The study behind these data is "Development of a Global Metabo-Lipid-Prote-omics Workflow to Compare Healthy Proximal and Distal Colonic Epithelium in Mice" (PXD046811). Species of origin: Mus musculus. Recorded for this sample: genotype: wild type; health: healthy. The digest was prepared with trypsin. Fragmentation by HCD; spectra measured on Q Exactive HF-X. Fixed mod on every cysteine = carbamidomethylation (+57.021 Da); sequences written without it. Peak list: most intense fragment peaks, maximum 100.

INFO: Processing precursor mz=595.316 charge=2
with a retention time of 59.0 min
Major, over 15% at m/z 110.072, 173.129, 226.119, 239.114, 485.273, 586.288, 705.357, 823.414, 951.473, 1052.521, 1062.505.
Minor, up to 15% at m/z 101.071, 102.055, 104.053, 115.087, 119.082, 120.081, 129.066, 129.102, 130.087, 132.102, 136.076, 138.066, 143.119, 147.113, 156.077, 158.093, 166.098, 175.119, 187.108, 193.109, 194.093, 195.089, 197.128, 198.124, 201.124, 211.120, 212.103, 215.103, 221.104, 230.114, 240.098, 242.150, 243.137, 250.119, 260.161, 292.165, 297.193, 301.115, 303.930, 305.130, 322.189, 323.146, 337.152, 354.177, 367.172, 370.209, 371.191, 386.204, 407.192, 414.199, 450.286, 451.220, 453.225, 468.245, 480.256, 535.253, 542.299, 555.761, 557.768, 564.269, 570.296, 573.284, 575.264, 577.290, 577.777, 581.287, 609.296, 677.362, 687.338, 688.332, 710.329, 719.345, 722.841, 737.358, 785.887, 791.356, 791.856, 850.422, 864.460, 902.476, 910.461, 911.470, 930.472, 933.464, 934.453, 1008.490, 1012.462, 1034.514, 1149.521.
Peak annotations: y1 +L 132.102, y2 +Q 260.161, y4 +PQ 485.273, b2 +YK 292.165, b3 +D 407.192, b4 +Q 535.253, b6 +GI 705.357, b8 +PQ 930.472, y2-H2O 242.150, y2-NH3 243.137, y3-H2O 370.209, y3-NH3 371.191, y4-NH3 468.245, b6-NH3 688.332, a6 677.362, a8 902.476, Q immonium 101.071, Y immonium 136.076
Possible peptides:
- YKDQGIPQQL - 90%
Modifications: none
Chemical formula: C53H84N14O17
Share of listed intensity explained: 15%
Bonds covered: 6 of 9
Organism: Mus musculus
Measured neutral mass: 1188.617 Da